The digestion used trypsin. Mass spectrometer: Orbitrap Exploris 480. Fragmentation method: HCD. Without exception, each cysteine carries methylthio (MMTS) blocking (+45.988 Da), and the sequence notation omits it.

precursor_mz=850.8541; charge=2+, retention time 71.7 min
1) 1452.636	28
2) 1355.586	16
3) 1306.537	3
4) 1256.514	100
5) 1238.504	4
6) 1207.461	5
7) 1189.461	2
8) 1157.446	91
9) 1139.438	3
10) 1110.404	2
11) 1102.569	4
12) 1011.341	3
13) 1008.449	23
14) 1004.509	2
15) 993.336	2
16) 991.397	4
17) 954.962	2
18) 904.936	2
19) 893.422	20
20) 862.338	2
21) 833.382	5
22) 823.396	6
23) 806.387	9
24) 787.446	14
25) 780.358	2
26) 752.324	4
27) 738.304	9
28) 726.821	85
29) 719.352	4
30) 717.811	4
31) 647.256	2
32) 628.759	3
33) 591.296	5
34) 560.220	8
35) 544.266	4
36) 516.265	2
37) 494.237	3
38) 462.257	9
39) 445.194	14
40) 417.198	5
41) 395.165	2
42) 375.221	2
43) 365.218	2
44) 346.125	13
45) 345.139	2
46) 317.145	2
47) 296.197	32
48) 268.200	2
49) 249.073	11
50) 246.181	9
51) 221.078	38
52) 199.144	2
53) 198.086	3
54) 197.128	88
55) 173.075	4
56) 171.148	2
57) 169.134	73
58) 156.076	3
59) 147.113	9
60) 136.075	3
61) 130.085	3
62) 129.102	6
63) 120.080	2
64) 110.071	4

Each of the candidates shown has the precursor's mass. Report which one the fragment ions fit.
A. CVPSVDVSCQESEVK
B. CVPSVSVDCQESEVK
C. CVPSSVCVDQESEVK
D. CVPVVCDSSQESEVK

Answer: D (CVPVVCDSSQESEVK). b and y ions matched to peaks: 13 for A, 12 for B, 12 for C and 20 for D.

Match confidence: high
Assigned peaks:
y1+ +K: 147.113
y2+ +V: 246.181
y3+ +E: 375.221
y4+ +S: 462.257
y5+ +E: 591.296
y6+ +Q: 719.352
y7+ +S: 806.387
y8+ +S: 893.422
y9+ +D: 1008.449
y10+ +C: 1157.446
y11+ +V: 1256.514
y11++: 628.759
y12+ +V: 1355.586
y13+ +P: 1452.636
y13++: 726.821
b2+ +CV: 249.073
b3+ +P: 346.125
b4+ +V: 445.194
b5+ +V: 544.266
b10+: 1110.404
y1-H2O+: 129.102
y1-NH3+: 130.085
y10-H2O+: 1139.438
y11-H2O+: 1238.504
y13-H2O++: 717.811
a2+: 221.078
a4+: 417.198
a5+: 516.265
int VP-CO: 169.134
int VV-CO: 171.148
int VP: 197.128
int VV: 199.144
int VPV: 296.197
int SQE: 345.139
int PVVCD: 560.220
int PVVCDS: 647.256